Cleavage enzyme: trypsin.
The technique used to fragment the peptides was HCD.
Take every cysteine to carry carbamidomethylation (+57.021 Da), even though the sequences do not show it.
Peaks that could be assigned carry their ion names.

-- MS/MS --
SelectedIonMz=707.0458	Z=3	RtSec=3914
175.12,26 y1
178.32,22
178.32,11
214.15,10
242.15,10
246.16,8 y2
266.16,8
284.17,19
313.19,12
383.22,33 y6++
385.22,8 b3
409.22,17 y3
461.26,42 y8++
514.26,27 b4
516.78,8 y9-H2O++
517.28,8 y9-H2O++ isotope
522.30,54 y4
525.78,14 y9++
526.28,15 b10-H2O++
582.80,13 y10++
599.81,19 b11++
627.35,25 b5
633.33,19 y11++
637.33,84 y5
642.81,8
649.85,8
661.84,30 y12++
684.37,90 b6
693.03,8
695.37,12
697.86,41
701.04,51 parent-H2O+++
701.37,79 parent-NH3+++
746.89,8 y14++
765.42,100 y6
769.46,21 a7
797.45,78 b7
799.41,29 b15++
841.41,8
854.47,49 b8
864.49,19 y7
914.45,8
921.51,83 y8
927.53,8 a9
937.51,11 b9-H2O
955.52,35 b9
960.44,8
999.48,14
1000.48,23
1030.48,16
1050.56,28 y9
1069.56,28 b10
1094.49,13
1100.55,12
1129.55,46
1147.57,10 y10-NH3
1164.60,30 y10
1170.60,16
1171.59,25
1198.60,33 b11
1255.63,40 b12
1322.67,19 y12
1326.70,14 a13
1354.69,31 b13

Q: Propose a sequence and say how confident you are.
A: RVEELGIGTNEGVKDLYAR - confident, 99%

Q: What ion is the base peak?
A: Peak m/z 765.42 -> y6: the last 6 residues (KDLYAR), charge 1+.

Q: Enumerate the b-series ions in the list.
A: b3, b4, b5, b6, b7, b8, b9, b10, b11, b12, b13 and b15.

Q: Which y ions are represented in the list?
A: y1, y2, y3, y4, y5, y6, y7, y8, y9, y10, y11, y12 and y14.

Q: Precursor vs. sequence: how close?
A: Calculated m/z 707.0429 implies an error of +4.1 ppm.